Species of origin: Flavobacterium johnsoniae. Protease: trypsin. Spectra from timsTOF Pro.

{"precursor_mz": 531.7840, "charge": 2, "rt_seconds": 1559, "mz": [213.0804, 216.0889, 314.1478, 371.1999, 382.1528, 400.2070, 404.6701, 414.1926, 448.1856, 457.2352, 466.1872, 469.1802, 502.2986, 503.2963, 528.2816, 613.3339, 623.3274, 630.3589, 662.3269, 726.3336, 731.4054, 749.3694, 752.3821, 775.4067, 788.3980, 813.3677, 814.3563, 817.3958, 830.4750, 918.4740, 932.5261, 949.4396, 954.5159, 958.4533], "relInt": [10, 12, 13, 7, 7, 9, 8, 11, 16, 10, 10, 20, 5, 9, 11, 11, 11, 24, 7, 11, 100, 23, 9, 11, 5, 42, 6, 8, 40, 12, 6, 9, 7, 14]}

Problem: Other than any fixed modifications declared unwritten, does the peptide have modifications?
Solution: No, none to report.

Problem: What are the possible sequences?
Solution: MTVTQINAGK
Certainty: 99%

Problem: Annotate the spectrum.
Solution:
502.2986: y5+
630.3589: y6+
731.4054: y7+
830.4750: y8+
788.3980: b7+
613.3339: y6-NH3+

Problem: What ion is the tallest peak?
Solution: That's y7+ at m/z 731.4054, in other words the last 7 residues (TQINAGK), charge 1+.

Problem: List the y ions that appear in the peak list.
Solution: y5, y6, y7 and y8.

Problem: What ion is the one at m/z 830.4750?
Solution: Peak m/z 830.4750 -> y8+: the last 8 residues (VTQINAGK), charge 1+.

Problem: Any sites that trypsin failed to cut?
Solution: No.